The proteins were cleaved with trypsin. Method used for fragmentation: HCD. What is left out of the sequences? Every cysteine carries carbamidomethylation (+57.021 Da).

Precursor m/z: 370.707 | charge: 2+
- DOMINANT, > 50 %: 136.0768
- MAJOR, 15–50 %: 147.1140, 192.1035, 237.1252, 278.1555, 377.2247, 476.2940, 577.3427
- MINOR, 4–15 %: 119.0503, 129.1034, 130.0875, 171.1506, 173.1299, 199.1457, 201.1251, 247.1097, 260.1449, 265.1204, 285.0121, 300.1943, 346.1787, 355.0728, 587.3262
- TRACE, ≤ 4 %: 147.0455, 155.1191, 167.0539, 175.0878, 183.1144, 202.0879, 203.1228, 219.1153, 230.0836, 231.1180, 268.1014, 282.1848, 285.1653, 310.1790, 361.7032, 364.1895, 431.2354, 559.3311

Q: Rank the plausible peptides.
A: YTVVMK
Confidence: 0.99

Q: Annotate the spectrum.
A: 136.0768 is imm. Y, 278.1555 is y2, 577.3427 is y5, 476.2940 is y4, 237.1252 is a2, 377.2247 is y3, 147.1140 is y1, 300.1943 is int(TVV), 129.1034 is y1-18, 201.1251 is int(TV), 265.1204 is b2, 199.1457 is int(VV), 247.1097 is b2-18, 130.0875 is y1-17, 173.1299 is int(TV-28), 260.1449 is y2-18, 346.1787 is b3-18, 171.1506 is int(VV-28), 203.1228 is int(VM-28), 559.3311 is y5-18, 183.1144 is int(TV-18), 231.1180 is int(VM), 431.2354 is int(TVVM), 364.1895 is b3, 282.1848 is int(TVV-18), 361.7032 is prec-18(2+)

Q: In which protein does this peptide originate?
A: Neutrophil cytosol factor 2 (NCF2, P19878), residues 360 to 365.

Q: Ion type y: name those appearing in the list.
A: y1, y2, y3, y4 and y5.

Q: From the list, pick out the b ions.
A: b2 and b3.